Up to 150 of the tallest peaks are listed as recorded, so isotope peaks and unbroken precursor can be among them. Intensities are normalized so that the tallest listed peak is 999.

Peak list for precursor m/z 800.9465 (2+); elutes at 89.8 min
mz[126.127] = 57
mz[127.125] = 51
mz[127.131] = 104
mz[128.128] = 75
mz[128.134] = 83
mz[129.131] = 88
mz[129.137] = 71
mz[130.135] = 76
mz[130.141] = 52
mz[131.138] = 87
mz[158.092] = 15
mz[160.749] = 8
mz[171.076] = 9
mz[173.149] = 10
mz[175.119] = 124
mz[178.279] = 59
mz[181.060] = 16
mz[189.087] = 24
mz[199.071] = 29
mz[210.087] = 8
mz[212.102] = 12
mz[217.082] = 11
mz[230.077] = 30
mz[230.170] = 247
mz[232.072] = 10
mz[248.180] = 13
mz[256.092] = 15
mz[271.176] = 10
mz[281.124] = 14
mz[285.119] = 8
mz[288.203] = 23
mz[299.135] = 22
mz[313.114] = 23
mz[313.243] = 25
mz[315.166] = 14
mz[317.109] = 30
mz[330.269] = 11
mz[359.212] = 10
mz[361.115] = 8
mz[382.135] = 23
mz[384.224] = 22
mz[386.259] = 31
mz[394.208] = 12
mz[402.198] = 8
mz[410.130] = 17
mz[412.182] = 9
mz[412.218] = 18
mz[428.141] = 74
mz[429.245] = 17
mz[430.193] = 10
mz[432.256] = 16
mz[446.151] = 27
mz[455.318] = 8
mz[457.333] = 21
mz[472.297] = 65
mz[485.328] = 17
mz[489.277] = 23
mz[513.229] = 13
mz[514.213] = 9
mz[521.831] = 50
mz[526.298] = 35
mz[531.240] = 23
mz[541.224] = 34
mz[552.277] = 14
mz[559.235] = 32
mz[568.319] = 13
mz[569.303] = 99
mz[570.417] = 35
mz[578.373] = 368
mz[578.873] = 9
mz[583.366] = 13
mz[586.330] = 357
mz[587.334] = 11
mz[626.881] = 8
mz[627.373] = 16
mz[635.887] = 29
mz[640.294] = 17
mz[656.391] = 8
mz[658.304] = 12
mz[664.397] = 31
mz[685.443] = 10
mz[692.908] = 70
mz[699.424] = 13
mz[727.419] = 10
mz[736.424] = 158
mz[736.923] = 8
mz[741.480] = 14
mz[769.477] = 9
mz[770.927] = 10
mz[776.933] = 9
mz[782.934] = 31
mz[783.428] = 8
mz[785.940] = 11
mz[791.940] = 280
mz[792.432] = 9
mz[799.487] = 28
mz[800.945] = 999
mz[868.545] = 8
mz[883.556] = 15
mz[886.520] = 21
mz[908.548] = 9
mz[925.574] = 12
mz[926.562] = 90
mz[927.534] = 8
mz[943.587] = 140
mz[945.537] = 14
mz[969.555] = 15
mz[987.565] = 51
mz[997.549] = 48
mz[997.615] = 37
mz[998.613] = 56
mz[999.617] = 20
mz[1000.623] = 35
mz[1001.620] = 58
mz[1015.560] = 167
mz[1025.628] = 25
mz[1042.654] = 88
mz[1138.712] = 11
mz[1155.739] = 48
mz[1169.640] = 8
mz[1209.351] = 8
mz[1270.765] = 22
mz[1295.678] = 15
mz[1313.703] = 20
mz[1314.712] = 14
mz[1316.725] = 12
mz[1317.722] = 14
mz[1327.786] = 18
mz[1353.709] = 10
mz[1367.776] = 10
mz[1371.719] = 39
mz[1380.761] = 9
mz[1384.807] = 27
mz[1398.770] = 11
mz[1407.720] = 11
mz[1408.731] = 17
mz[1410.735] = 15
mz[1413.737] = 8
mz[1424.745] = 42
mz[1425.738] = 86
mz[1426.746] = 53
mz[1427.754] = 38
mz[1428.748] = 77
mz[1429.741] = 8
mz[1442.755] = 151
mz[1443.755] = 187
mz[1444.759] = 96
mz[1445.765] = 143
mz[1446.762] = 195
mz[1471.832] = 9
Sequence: (ac)-SSGGDLVK(tmt)PGGSLR
Assignment confidence: very high, 99%
Modifications: acetylation on the N-terminus and a TMT 6/10/11-plex tag on K8 | Calculated mass: 1599.8783 Da | Cleavages seen: 12 of 13 | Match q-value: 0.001 | Observed mass: 1599.878 Da | Order not fixed by the main ion series: G11-S12
Labelled peaks: 126.127 (tag reporter); 127.125 (tag reporter); 127.131 (tag reporter); 128.128 (tag reporter); 128.134 (tag reporter); 129.131 (tag reporter); 129.137 (tag reporter); 130.135 (tag reporter); 130.141 (tag reporter); 131.138 (tag reporter); 158.092 (y1-NH3); 175.119 (y1); 189.087 (a2); 199.071 (b2-H2O); 212.102 (internal PGG); 217.082 (b2); 230.077 (internal GGD); 230.170 (intact tag); 256.092 (b3-H2O); 271.176 (y2-NH3); 288.203 (y2); 299.135 (internal PGGS); 313.114 (b4-H2O); 315.166 (internal GGSL); 317.109 (internal SGGD); 412.218 (internal PGGSL); 428.141 (b5-H2O); 432.256 (y4); 446.151 (b5); 455.318 (internal K(tmt)P); 457.333 (internal VK(tmt)); 472.297 (y7^2); 489.277 (y5); 521.831 (y8^2); 531.240 (a6); 541.224 (b6-H2O); 559.235 (b6); 568.319 (y6-H2O); 569.303 (y6-NH3); 570.417 (internal LVK(tmt)); 578.373 (y9^2); 578.873 (y9^2 isotope); 586.330 (y6); 587.334 (y6 isotope); 626.881 (y10-H2O^2); 627.373 (y10-NH3^2); 635.887 (y10^2); 640.294 (b7-H2O); 658.304 (b7); 664.397 (y11^2); 685.443 (internal DLVK(tmt)); 692.908 (y12^2); 727.419 (y13-H2O^2); 736.424 (y13^2); 736.923 (y13^2 isotope); 791.940 (parent-H2O^2); 792.432 (parent-NH3^2); 800.945 (parent^2); 925.574 (y7-H2O); 926.562 (y7-NH3); 943.587 (y7); 987.565 (a8); 997.549 (b8-H2O); 1015.560 (b8); 1025.628 (y8-NH3); 1042.654 (y8); 1138.712 (y9-NH3); 1155.739 (y9); 1169.640 (b10); 1270.765 (y10); 1295.678 (b12-H2O); 1327.786 (y11); 1367.776 (y12-NH3); 1384.807 (y12); 1471.832 (y13)

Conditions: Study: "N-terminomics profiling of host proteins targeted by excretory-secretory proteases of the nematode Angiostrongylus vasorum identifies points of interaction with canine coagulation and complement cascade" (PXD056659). Organisms in this study: Canis lupus familiaris and Angiostrongylus vasorum. Experimental condition: material: serum; health: healthy; tmt channels: Angiostrongylus vasorum ESP-treated and PBS control, 5 dogs each; extract: post-polymer N-terminal peptides (TAILS). The digest was prepared with trypsin. Measured on Orbitrap Fusion Lumos (HCD).